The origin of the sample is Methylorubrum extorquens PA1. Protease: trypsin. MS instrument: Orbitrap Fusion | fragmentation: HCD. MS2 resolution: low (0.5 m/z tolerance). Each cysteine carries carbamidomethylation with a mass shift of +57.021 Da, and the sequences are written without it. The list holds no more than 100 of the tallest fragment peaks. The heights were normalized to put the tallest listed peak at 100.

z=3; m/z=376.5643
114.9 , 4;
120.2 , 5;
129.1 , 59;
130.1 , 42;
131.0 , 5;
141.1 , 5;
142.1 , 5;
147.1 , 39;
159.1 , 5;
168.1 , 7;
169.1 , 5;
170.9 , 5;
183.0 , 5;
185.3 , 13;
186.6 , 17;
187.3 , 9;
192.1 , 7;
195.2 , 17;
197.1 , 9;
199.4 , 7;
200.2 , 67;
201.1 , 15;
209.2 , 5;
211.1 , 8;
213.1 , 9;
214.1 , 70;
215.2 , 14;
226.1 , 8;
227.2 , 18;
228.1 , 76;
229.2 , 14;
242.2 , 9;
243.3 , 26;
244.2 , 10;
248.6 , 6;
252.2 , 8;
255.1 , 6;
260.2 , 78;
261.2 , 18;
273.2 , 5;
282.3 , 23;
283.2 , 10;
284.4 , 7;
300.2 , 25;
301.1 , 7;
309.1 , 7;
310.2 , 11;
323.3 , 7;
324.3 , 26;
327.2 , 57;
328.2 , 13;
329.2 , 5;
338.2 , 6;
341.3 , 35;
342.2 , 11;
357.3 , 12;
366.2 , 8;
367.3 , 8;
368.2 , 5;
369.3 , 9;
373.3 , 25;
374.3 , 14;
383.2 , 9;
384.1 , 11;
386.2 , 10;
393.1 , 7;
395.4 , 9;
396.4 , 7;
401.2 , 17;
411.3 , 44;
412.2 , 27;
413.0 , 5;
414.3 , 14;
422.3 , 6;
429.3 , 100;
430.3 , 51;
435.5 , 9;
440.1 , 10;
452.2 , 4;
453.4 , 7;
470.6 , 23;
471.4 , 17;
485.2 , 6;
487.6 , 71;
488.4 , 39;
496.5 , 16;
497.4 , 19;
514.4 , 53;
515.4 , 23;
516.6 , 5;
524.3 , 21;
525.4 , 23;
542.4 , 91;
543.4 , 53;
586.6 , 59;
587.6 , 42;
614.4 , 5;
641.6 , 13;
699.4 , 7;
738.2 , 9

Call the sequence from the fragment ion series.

For the precursor at m/z 376.5643 in charge state 3+, the neutral mass is 1126.671 Da.

Series: y; read from: C-terminus; start: water plus a proton (19.018):
y1 147.1: +128.1 = K/Q
y2 260.2: +113.1 = L/I
y3 373.3: +113.1 = L/I
y4 487.6: +114.3 = N
y5 586.6: +99.0 = V
The last y ion falls 541.1 short of MH+, which corresponds to a gap of unknown composition

b-ion ladder, read starting at the N-terminus, from a single proton (1.007):
b 243.3: +242.3 = tentatively E + L/I, or K/Q + N, order unknown
b 300.2: +56.9 = G
b 429.3: +129.1 = E
b 542.4: +113.1 = L/I

These steps get as far as {242.3}GELVNLL(K/Q), leaving the gaps open. Any L could be I.

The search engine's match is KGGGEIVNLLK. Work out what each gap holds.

Gap 242.3 -> KGG (242.138)
The peptide's calculated mass is 1126.671 Da.

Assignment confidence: firm, 99%
Ions assigned:
mz,ion
147.1,y1
260.2,y2
373.3,y3
487.6,y4
586.6,y5
243.3,b3
300.2,b4
429.3,b5
542.4,b6
129.1,y1-H2O
242.2,y2-H2O
282.3,b4-H2O